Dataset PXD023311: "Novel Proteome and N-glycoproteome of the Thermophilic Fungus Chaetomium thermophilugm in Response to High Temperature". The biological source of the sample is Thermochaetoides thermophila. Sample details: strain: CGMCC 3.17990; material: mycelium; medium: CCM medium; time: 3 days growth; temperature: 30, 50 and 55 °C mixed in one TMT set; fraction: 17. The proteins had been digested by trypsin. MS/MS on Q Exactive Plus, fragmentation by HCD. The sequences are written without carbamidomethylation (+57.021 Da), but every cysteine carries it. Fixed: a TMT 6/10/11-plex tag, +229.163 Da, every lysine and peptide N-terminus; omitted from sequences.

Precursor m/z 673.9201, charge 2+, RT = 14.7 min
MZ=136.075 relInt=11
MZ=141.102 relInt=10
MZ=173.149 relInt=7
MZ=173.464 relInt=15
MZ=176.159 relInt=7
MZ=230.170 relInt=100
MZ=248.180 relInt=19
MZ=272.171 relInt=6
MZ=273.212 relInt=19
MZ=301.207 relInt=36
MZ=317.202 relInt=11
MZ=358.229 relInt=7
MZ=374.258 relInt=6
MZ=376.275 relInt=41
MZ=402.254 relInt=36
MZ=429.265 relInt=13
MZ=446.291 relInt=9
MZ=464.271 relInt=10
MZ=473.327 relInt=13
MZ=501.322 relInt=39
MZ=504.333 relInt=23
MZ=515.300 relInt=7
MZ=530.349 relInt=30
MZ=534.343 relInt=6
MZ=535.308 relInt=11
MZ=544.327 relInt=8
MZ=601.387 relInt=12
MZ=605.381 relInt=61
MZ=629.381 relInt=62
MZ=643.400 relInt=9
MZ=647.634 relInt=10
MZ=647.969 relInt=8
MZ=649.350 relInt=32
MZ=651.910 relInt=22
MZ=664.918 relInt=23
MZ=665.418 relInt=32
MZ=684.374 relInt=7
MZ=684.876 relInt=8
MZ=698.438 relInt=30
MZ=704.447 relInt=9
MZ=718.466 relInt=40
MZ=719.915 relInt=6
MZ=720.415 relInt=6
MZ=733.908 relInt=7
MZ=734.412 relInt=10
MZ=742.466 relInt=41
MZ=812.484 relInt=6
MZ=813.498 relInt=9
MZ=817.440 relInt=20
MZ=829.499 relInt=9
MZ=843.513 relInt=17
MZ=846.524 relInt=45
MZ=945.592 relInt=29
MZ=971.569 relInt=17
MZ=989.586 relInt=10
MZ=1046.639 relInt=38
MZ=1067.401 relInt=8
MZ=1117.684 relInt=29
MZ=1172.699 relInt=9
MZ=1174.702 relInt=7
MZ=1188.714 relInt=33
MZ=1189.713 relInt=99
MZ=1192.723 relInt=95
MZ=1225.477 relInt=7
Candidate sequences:
1. ATVQITQK - high, 99%
Mods: only the fixed ones; Elemental formula: C54[13C]8H109N13[15N]2O17; Monoisotopic mass: 1345.8335 Da; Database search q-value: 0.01; Source protein: Oligosaccharyltransferase subunit-like protein (CTHT_0056540, G0SCA6); Protein's organism: Chaetomium thermophilum; Precursor neutral mass: 1345.826 Da; Residues whose order the peaks leave open: none
Fragment assignments: 376.275 [y1], 504.333 [y2], 605.381 [y3], 718.466 [y4], 846.524 [y5], 945.592 [y6], 1046.639 [y7], 301.207 [b1], 402.254 [b2], 501.322 [b3], 629.381 [b4], 742.466 [b5], 843.513 [b6], 971.569 [b7], 829.499 [y5-NH3], 273.212 [a1], 374.258 [a2], 473.327 [a3], 601.387 [a4], 664.918 [p-H2O^2], 230.170 [tag ion], 665.418 [p-H2O^2 isotope]